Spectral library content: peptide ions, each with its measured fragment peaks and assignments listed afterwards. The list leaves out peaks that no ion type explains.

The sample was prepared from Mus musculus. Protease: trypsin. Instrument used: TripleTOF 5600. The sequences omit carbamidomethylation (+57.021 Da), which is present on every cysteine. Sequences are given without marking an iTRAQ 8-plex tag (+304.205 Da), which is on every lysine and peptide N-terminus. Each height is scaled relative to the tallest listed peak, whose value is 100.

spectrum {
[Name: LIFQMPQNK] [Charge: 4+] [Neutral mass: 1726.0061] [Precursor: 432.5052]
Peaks
(101.0698, 5%) (imm. Q); (104.0538, 7%) (imm. M); (305.2100, 22%) (intact tag); (340.1568, 5%) (int PQN); (389.2124, 6%) (int IFQ);
(390.2995, 18%) (a1); (418.2917, 100%) (b1); (451.3126, 36%) (y1); (461.2498, 3%) (y5^2+); (503.3789, 7%) (a2);
(531.3754, 47%) (b2); (565.3549, 15%) (y2); (650.4478, 3%) (a3); (675.4033, 7%) (y3-H2O); (676.3915, 8%) (y3-NH3);
(678.4357, 9%) (b3); (773.4399, 3%) (y4-NH3); (790.4623, 7%) (y4)
}
Conf.: almost certain

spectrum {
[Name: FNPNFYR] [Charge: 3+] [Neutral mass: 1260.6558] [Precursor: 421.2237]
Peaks
(112.0859, 16%) (imm. R-NH3); (136.0742, 77%) (imm. Y); (158.0919, 26%) (y1-NH3); (175.1174, 83%) (y1); (305.2102, 28%) (intact tag);
(321.1552, 32%) (y2-NH3); (338.1834, 49%) (y2); (359.1721, 9%) (int PNF); (424.2905, 21%) (a1); (452.2800, 100%) (b1);
(468.2164, 14%) (y3-NH3); (485.2485, 66%) (y3); (538.3312, 18%) (a2); (566.3152, 37%) (b2); (582.2651, 39%) (y4-NH3);
(599.2925, 82%) (y4); (679.3217, 28%) (y5-NH3); (696.3460, 64%) (y5)
}
Conf.: almost certain